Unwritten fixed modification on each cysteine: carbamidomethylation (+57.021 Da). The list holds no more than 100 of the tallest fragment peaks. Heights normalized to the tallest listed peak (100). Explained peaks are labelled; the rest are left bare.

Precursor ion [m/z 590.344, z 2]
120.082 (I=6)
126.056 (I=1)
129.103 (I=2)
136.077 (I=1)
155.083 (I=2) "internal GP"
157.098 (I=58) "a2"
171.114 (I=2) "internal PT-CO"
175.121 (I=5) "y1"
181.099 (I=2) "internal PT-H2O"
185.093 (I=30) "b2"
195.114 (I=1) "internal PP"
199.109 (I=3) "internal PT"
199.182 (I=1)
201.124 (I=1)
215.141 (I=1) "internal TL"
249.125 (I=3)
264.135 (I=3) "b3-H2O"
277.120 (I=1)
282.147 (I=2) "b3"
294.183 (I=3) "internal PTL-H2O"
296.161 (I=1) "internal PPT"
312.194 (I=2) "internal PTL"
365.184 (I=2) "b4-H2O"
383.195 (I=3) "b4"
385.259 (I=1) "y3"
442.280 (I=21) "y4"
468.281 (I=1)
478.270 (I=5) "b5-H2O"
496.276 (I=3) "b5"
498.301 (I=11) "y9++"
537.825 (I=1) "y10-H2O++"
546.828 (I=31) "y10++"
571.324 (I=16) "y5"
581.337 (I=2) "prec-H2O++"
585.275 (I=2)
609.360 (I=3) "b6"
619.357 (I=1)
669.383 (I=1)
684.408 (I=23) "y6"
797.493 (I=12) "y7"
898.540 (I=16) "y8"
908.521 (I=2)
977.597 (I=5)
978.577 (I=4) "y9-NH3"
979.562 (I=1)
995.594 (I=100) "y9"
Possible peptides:
1. SPPTLLEGPLR [secure, 99%]
PTMs: none
Elemental formula: C53H90N14O16
Calculated monoisotopic mass: 1178.6659 Da
Matched intensity: 92%
Backbone bonds with an ion: 9 of 10
From protein: Melanoma inhibitory activity protein 2 (MIA2, Q96PC5)
Residues: 1144-1154
Species: Homo sapiens
Neutral mass: 1178.673 Da

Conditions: Sampled organism(s): Homo sapiens. Method used for fragmentation: HCD.